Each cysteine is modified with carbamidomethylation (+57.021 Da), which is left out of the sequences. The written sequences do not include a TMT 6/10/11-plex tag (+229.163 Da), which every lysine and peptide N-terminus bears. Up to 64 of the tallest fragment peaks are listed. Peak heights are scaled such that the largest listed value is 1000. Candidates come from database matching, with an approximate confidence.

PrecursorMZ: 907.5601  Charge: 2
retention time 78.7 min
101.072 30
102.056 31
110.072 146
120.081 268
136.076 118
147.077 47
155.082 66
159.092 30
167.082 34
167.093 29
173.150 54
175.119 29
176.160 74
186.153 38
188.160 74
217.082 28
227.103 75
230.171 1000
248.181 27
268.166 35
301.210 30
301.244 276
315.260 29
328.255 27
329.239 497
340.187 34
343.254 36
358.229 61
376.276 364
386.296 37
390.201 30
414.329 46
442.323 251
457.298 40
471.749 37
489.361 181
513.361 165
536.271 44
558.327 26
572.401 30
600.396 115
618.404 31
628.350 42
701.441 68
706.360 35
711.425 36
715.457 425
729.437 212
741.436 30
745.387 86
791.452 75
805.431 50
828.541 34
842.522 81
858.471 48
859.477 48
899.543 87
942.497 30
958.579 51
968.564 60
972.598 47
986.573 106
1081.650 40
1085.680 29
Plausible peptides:
  VIASELGSLPELK	99%
Modified residues: only the fixed ones; Elemental formula: C77[13C]8H146N16[15N]2O24; Calculated mass: 1813.0966 Da; Error: +5.0 ppm; Matched intensity: 69%; Backbone bonds with an ion: 12 of 12; Measured neutral mass: 1813.106 Da
Interpreted peaks:
  102.06 Imm-E
  217.08 int(SE)
  227.10 int(PE)
  230.17 whole tag
  301.24 a1
  329.24 b1
  340.19 int(LPE)
  376.28 y1
  414.33 a2
  442.32 b2
  489.36 y2
  513.36 b3
  572.40 a4
  600.40 b4
  618.40 y3
  701.44 a5
  711.43 b5-18
  715.46 y4
  729.44 b5
  828.54 y5
  842.52 b6
  899.54 b7
  958.58 a8
  968.56 b8-18
  972.60 y7
  986.57 b8
  1081.65 b9-18
  1085.68 y8

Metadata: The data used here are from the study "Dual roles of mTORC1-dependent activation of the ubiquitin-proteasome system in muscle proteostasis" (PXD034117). Organism: Mus musculus. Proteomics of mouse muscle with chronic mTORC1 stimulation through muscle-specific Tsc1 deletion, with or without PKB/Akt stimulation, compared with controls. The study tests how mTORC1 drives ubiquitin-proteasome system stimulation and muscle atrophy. Experimental condition: material: skeletal muscle. The digest was prepared with trypsin. The mass spectrometer used for acquisition was Q Exactive HF.